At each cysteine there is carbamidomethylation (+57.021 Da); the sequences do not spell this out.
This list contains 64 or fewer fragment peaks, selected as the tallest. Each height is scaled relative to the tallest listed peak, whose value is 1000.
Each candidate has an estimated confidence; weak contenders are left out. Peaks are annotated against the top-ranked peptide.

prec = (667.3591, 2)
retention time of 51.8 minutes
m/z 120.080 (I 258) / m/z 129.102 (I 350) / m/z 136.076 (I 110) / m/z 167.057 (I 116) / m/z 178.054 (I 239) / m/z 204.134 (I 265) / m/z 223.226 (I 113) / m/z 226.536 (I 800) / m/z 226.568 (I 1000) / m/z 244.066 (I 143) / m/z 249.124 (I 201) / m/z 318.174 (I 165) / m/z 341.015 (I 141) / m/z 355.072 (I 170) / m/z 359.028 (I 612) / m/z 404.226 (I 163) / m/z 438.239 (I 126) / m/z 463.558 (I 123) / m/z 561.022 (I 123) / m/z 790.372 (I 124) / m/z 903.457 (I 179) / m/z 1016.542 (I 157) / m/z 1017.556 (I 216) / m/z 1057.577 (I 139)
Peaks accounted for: {"204.134": "y2 +GK", "318.174": "y3 +N", "790.372": "b6", "903.457": "b7 +L", "1016.542": "b8 +I", "129.102": "y1-H2O", "249.124": "a2", "120.080": "F immonium"}
Ranking: {"FEIERDLINGK": 0.90}
Calculated mass: 1332.7038 Da
Cleavages seen: 4 of 10
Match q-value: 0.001
Measured neutral mass: 1332.704 Da

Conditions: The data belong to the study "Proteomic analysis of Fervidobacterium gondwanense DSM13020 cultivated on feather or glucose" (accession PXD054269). Sample origin: Fervidobacterium gondwanense DSM 13020. Sample details: strain: DSM 13020; genome: CP126501. The digesting enzyme was trypsin. Acquired on Orbitrap Exploris 480.